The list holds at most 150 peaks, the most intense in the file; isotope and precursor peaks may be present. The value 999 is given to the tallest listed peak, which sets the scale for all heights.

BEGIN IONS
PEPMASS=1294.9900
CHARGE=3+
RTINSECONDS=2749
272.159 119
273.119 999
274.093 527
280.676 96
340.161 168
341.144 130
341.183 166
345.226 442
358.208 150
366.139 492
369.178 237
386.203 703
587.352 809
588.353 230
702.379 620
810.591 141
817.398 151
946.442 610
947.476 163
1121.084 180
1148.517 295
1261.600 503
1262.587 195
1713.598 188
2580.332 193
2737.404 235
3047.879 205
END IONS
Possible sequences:
- NTGLILYEGQSRPLTGPAGSGPQNLVISDEDDLEAVR via the M+1 peak: 0.65
- NTGLILYEGQSRPLTGPAGSGPQN[Deamidated]LVISDEDDLEAVR: 0.15
- NTGLILYEGQSRPLTGPAGSGPQ[Deamidated]NLVISDEDDLEAVR: 0.05
- NTGLILYEGQ[Deamidated]SRPLTGPAGSGPQNLVISDEDDLEAVR: 0.05
Protein: FRAS1-related extracellular matrix protein 2 (FREM2, Q5SZK8)
Location: 444-480
Neutral mass: 3881.948 Da (M+1 peak)
Assignments, assuming the first: 272.159 -> internal-TGL, 273.119 -> b3, 340.161 -> internal-PQN, 345.226 -> y3, 358.208 -> a4, 369.178 -> b4-17, 386.203 -> b4, 587.352 -> y5, 588.353 -> y5+i, 702.379 -> y6, 817.398 -> y7, 946.442 -> y8, 1148.517 -> y10, 1261.600 -> y11

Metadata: Biological source: Homo sapiens. The study asks whether protein cargo in exosomes stays ubiquitylated, by profiling the proteome and ubiquitylation sites of human urinary exosomes. Exosome proteins were fractionated and analysed as a total proteome. Ubiquitin-remnant peptides were enriched by immunoprecipitation to map ubiquitylation sites and linkage types. Experimental condition: material: urinary exosomes. The proteins had been digested by trypsin. Frag. method: HCD.